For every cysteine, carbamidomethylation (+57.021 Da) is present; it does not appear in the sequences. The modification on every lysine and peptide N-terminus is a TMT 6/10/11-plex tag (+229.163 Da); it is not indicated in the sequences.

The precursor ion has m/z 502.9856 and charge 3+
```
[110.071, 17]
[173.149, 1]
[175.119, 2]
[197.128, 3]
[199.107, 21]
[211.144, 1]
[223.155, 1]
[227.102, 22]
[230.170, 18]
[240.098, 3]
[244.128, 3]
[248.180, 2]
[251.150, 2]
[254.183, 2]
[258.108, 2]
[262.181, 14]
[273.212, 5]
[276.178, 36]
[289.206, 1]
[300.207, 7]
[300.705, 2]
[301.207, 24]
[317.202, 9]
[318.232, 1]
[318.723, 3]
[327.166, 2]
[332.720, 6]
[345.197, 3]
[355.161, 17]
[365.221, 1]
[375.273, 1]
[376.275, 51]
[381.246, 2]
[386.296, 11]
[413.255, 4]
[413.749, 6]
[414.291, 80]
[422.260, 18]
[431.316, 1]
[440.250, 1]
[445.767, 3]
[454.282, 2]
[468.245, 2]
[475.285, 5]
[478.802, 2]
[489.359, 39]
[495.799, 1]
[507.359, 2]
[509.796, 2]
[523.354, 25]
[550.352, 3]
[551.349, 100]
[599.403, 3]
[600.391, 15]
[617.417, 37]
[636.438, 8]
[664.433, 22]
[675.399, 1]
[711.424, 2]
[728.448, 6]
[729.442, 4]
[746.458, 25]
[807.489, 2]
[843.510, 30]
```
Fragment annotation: immonium H = 110.071; internal-PE-CO = 199.107; internal-LP = 211.144; internal-IH-CO = 223.155; internal-PE = 227.102; cleaved tag = 230.170; internal-EQ-H2O = 240.098; internal-IH = 251.150; internal-EQ = 258.108; a1 = 273.212; b3²⁺ = 276.178; b1 = 301.207; b4²⁺ = 332.720; internal-PEQ = 355.161; y4-NH3²⁺ = 365.221; y1 = 376.275; b5²⁺ = 381.246; a2 = 386.296; y5-H2O²⁺ = 413.255; y5-NH3²⁺ = 413.749; b2 = 414.291; y5²⁺ = 422.260; b6²⁺ = 445.767; internal-LPEQ = 468.245; y6²⁺ = 478.802; y2 = 489.359; b7²⁺ = 509.796; a3 = 523.354; b3 = 551.349; y3-H2O = 599.403; y3-NH3 = 600.391; y3 = 617.417; a4 = 636.438; b4 = 664.433; y4-H2O = 728.448; y4 = 746.458; y5 = 843.510
Assignment: AIHLPEQLK - secure
Mods: only the fixed ones | Formula: C64[13C]8H121N15[15N]2O17 | Monoisotopic mass: 1505.9335 Da | Error: +0.9 ppm | Backbone bonds with an ion: 8 of 8 | Protein match: Testis-expressed protein 10 (Tex10, Q3URQ0) | Residues: 37-45 | Taxon: Mus musculus | Observed mass: 1505.935 Da

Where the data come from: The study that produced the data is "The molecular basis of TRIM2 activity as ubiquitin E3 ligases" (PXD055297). The study covers Homo sapiens and Mus musculus. The sample: method: TMT isobaric labelling, high pH reversed-phase fractionation, nanoLC-MS/MS DDA; fraction: fraction 3. For digestion, trypsin was used. Spectra were acquired by HCD fragmentation.